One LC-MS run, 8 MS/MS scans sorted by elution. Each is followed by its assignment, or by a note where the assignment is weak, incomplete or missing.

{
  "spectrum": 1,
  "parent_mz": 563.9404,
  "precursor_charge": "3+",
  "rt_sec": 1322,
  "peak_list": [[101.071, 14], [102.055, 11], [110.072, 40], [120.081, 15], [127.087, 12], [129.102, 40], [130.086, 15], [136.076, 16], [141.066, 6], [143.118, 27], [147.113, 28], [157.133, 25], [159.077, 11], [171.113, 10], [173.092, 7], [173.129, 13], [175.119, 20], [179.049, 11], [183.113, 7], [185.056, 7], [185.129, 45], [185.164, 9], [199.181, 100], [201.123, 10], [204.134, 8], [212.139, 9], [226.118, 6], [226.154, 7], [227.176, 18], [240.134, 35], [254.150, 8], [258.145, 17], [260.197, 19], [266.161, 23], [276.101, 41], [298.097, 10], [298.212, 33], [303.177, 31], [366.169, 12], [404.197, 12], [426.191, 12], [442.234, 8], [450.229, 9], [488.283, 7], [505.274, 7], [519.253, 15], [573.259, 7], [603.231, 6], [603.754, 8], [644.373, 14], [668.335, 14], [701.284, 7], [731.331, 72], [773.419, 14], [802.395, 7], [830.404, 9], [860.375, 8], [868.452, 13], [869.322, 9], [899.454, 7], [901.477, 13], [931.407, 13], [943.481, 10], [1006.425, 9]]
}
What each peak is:
179.049: y1
276.101: y2
404.197: y3
701.284: y5
1006.425: y8
603.754: y10++
227.176: b2
199.181: a2
240.134: int GTV-H2O
258.145: int GTV
426.191: int C[Carbamidomethyl]HK
573.259: int FC[Carbamidomethyl]HK
102.055: imm. E
110.072: imm. H
120.081: imm. F
Rank 1: LIGTVAEGTFC[Carbamidomethyl]HKPC[Carbamidomethyl]
ID confidence: probable
Alternative assignments: n/a
Mods: carbamidomethylation on C11 and carbamidomethylation on C15
Neutral mass: 1688.799 Da
Residues whose order the peaks leave open: G3-V5, A6-E7, G8-F10, C11-H12

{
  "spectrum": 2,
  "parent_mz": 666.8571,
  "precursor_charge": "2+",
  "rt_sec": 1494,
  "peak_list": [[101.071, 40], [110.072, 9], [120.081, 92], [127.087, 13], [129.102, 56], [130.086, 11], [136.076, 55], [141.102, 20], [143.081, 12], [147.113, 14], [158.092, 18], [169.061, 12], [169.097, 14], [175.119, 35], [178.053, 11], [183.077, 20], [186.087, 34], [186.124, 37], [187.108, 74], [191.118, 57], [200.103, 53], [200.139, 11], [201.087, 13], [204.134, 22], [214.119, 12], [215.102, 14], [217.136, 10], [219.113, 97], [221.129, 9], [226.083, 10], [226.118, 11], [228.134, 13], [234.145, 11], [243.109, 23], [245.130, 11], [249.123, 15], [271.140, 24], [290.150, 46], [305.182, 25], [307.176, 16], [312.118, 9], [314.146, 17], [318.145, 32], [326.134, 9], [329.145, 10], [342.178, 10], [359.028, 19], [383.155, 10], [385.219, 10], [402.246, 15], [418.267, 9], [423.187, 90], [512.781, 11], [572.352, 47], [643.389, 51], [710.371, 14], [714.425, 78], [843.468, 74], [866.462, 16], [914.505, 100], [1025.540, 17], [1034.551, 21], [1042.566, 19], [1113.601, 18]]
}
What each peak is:
175.119: y1
402.246: y3
572.352: y5
643.389: y6
714.425: y7
843.468: y8
914.505: y9
1042.566: y10
1113.601: y11
219.113: b2
290.150: b3
158.092: y1-NH3
385.219: y3-NH3
1025.540: y10-NH3
512.781: y10-H2O++
191.118: a2
143.081: int AA
183.077: int AE-H2O
200.103: int AQ
200.139: int IN-CO
201.087: int AE
228.134: int IN
271.140: int AAQ
329.145: int QAE
342.178: int AAQA
101.071: imm. Q
120.081: imm. F
Rank 1: FAAQAEAAGINLR picked at isotope +1
ID confidence: confident
Alternative assignments: n/a
Mods: none
Neutral mass: 1331.700 Da (M+1 peak)
Residues whose order the peaks leave open: F1-A2, G9-I10, N11-L12

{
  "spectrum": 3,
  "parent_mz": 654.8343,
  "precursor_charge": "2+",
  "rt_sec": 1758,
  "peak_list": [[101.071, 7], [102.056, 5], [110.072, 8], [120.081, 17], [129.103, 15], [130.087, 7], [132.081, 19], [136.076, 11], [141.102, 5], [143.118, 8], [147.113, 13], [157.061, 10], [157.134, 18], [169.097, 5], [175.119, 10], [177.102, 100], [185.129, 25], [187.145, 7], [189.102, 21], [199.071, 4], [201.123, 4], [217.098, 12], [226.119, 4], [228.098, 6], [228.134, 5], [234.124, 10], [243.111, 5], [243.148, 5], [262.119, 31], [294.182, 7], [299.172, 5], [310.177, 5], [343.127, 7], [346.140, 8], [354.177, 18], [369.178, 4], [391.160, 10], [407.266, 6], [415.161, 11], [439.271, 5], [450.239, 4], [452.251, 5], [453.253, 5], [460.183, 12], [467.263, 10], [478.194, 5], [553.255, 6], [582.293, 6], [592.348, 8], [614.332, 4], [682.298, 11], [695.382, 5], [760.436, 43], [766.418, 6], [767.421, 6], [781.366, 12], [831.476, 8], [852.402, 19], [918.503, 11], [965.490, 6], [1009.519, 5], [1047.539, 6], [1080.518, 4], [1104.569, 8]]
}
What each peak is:
147.113: y1
294.182: y2
407.266: y3
592.348: y5
760.436: y7
831.476: y8
918.503: y9
1047.539: y10
1104.569: y11
262.119: b2
391.160: b3
478.194: b4
129.103: y1-H2O
130.087: y1-NH3
460.183: b4-H2O
177.102: a1
234.124: a2
141.102: int AP-CO
169.097: int AP
226.119: int PAG
299.172: int GQL
354.177: int PAGQ
467.263: int PAGQL
614.332: int PAGQLF
101.071: imm. Q
102.056: imm. E
120.081: imm. F
Rank 1: [Carbamidomethyl]-FGESAPAGQLFK
ID confidence: probable
Alternative assignments: n/a
Mods: carbamidomethylation on the N-terminus
Neutral mass: 1307.654 Da
Residues whose order the peaks leave open: P6-A7, G8-Q9

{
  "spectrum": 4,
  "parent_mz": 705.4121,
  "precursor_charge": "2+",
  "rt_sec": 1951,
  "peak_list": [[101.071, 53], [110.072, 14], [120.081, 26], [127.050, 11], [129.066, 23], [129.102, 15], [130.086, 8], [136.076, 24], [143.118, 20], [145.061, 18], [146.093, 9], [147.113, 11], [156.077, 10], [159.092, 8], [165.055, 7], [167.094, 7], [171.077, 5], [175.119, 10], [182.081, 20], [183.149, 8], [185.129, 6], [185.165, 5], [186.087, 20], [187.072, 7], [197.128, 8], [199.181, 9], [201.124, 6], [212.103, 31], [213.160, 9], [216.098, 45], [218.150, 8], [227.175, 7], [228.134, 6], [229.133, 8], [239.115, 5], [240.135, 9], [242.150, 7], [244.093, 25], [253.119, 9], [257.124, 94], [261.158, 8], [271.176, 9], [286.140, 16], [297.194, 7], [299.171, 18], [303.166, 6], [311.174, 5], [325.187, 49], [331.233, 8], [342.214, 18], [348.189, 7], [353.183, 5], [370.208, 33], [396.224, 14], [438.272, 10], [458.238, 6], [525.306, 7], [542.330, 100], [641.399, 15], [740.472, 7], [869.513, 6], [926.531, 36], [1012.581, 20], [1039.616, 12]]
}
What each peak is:
147.113: y1
218.150: y2
331.233: y3
542.330: y5
641.399: y6
740.472: y7
869.513: y8
926.531: y9
1039.616: y10
129.066: b2
257.124: b3
370.208: b4
129.102: y1-H2O
130.086: y1-NH3
201.124: y2-NH3
525.306: y5-NH3
239.115: b3-H2O
353.183: b4-NH3
101.071: a2
229.133: a3
342.214: a4
185.129: int IA
186.087: int GQ
187.072: int GE
197.128: int VP
199.181: int LI-CO
212.103: int PN
227.175: int LI
228.134: int NI
242.150: int QL
286.140: int GEV
299.171: int GQL
311.174: int VPN
325.187: int PNI
396.224: int PNIA
Rank 1: AGQLIGEVVPNIAK picked at isotope +1
ID confidence: confident
Alternative assignments: n/a
Mods: none
Neutral mass: 1408.810 Da (M+1 peak)
Residues whose order the peaks leave open: A1-G2, P10-N11

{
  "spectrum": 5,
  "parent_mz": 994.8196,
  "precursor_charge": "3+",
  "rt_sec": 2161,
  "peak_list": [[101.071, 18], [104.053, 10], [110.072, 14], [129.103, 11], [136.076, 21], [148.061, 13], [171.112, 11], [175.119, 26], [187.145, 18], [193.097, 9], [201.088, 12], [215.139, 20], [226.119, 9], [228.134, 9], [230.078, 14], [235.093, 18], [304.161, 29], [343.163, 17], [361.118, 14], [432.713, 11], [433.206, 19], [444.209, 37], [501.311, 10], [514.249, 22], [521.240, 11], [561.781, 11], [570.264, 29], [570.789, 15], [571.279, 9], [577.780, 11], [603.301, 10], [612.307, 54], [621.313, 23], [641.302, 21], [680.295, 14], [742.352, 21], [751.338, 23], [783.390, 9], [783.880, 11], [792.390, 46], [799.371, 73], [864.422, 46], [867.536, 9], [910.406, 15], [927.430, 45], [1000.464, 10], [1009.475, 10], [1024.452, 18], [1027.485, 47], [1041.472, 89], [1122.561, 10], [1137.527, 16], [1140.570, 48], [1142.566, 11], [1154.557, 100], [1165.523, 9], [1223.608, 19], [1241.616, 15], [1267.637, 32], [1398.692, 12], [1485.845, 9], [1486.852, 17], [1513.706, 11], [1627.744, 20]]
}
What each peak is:
175.119: y1
304.161: y2
433.206: y3
570.264: y4
641.302: y5
742.352: y6
799.371: y7
927.430: y8
1041.472: y9
521.240: y9++
1154.557: y10
577.780: y10++
1267.637: y11
1398.692: y12
1513.706: y13
1627.744: y14
680.295: b6
751.338: b7
864.422: b8
432.713: b8++
1027.485: b9
514.249: b9++
1140.570: b10
570.789: b10++
1241.616: b11
621.313: b11++
792.390: b14++
910.406: y8-NH3
1024.452: y9-NH3
1137.527: y10-NH3
1142.566: y20-H2O++
1009.475: b9-H2O
1122.561: b10-H2O
561.781: b10-H2O++
1223.608: b11-H2O
612.307: b11-H2O++
783.390: b14-H2O++
783.880: b14-NH3++
171.112: a2
187.145: int IT-CO
215.139: int IT
226.119: int PQ
228.134: int IN
230.078: int ND
343.163: int IND
361.118: int NDM
444.209: int TIND
101.071: imm. Q
104.053: imm. M
110.072: imm. H
136.076: imm. Y
Rank 1: TPQSEHALYITINDMILNQGTAHEER picked at isotope +1
ID confidence: confident
Alternative assignments: n/a
Mods: none
Neutral mass: 2981.437 Da (M+1 peak)
Residues whose order the peaks leave open: T1-H6

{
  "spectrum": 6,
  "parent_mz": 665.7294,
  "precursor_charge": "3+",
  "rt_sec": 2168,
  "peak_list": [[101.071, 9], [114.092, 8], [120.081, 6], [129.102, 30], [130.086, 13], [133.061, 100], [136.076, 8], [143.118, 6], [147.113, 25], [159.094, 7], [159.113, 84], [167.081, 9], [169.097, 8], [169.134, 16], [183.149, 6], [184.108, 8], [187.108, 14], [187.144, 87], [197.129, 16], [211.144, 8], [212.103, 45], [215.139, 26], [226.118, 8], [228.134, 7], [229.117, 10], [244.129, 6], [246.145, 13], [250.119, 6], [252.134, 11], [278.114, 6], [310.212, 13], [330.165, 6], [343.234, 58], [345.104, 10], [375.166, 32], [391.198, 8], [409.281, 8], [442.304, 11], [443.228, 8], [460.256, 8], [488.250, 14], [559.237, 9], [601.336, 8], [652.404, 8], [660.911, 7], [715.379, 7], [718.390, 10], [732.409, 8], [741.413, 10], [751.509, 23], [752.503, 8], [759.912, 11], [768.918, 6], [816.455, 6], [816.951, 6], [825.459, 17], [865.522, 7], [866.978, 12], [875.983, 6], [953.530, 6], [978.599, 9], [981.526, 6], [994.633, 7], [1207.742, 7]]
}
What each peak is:
147.113: y1
343.234: y3
442.304: y4
751.509: y7
994.633: y9
1207.742: y11
660.911: y12++
187.108: b2
129.102: y1-H2O
130.086: y1-NH3
652.404: y12-NH3++
169.097: b2-H2O
159.113: a2
310.212: int PLV
375.166: int PNY
391.198: int NYL
409.281: int PLVV
488.250: int PNYL
601.336: int PNYLL
715.379: int PNYLLN
136.076: imm. Y
Rank 1: SVPNYLLNVDKPLVVPVK picked at isotope +1
ID confidence: probable
Alternative assignments: n/a
Mods: none
Neutral mass: 1994.166 Da (M+1 peak)
Residues whose order the peaks leave open: S1-V2, P3-L6, N8-V9, D10-K11, P12-V14, P16-V17

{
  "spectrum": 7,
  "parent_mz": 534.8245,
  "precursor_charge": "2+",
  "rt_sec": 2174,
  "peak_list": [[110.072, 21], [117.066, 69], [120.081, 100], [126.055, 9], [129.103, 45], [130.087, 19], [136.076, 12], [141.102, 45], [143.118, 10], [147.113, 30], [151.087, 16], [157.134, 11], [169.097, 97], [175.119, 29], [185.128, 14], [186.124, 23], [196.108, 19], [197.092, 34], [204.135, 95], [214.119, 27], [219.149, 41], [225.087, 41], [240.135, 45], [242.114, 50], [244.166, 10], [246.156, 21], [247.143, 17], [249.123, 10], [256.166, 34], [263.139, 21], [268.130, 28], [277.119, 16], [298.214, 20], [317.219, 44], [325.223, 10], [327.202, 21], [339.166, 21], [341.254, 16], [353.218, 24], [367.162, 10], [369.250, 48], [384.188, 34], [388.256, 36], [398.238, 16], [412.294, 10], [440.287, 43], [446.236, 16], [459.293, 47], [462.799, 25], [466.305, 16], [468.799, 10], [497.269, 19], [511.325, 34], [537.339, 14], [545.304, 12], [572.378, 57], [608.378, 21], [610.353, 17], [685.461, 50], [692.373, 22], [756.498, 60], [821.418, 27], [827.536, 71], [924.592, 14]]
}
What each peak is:
147.113: y1
204.135: y2
317.219: y3
388.256: y4
459.293: y5
572.378: y6
685.461: y7
756.498: y8
827.536: y9
924.592: y10
462.799: y10++
242.114: b2
384.188: b4
497.269: b5
610.353: b6
129.103: y1-H2O
130.087: y1-NH3
186.124: y2-H2O
117.066: a1
214.119: a2
240.135: int PAA
256.166: int AAL
298.214: int ALL
353.218: int PAAL
369.250: int AALL
466.305: int PAALL
537.339: int PAALLA
Rank 1: [Carbamidomethyl]-SPAALLAAIGK
ID confidence: likely
Alternative assignments: n/a
Neutral mass: 1067.634 Da

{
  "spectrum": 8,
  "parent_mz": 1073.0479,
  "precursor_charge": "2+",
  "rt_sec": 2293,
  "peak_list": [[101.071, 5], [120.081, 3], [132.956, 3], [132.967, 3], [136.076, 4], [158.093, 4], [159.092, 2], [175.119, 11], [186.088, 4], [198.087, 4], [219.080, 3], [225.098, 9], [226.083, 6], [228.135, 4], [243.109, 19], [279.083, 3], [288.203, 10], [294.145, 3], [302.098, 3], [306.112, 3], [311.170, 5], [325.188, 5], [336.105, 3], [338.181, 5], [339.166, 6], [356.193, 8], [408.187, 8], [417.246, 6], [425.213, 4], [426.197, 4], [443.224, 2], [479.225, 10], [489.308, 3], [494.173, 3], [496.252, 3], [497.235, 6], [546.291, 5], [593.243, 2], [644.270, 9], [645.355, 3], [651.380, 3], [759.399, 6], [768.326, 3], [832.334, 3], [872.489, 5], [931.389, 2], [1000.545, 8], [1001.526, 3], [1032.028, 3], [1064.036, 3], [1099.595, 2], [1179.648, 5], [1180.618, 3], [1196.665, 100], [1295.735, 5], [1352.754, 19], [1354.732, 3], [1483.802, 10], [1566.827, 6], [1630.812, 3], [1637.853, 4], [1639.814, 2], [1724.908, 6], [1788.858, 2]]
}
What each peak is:
175.119: y1
288.203: y2
417.246: y3
546.291: y4
645.355: y5
759.399: y6
872.489: y7
1000.545: y8
1196.665: y10
1295.735: y11
1352.754: y12
1483.802: y13
1630.812: y14
243.109: b2
356.193: b3
443.224: b4
158.093: y1-NH3
1179.648: y10-NH3
1566.827: y14-CH4SO
1724.908: y16-CH4SO
225.098: b2-H2O
226.083: b2-NH3
338.181: b3-H2O
339.166: b3-NH3
425.213: b4-H2O
426.197: b4-NH3
496.252: b5-H2O
497.235: b5-NH3
644.270: b6-NH3
832.334: b8-NH3
101.071: a1
1064.036: precursor-NH3++
219.080: int AM[Oxidation]
228.135: int NI
279.083: int M[Oxidation]M
306.112: int SAM[Oxidation]
325.188: int PVQ
336.105: int M[Oxidation]MG
651.380: int PVQLNV
Rank 1: QNISAM[Oxidation]MGVPVQLNVEEIR picked at isotope +1
ID confidence: confident
Alternative assignments: n/a
Mods: oxidation on M6
Neutral mass: 2144.081 Da (M+1 peak)
Residues whose order the peaks leave open: Q1-N2, P10-V11

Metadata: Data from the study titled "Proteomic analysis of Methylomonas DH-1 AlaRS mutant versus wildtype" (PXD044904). Sample: Methylomonas sp. Sample details: strain: DH-1; material: cells; medium: nitrate mineral salts medium with 20% methane. Enzyme: trypsin. Spectra from Q Exactive Plus, fragmentation method HCD.